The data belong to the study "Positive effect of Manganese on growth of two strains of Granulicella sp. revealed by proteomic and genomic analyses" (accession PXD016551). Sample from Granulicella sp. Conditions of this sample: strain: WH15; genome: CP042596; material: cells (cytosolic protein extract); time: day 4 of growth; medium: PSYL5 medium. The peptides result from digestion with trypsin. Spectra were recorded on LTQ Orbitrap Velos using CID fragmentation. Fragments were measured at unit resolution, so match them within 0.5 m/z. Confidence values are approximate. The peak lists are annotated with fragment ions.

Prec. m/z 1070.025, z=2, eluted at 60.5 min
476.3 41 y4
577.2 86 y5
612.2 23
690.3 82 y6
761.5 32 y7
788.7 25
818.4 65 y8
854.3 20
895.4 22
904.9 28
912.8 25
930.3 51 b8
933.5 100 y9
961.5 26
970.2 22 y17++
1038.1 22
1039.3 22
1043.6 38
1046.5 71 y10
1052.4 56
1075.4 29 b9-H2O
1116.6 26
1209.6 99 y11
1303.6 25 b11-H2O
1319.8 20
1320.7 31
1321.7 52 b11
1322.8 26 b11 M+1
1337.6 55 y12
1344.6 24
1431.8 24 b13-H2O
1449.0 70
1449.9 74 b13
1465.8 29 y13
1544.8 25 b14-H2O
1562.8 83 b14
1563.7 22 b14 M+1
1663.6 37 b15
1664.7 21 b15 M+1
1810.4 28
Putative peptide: TVLTMQQQYLDGAITN[Deamidated]GER - 0.90
PTMs: deamidation on N16
Molecular formula: C90H147N25O33S
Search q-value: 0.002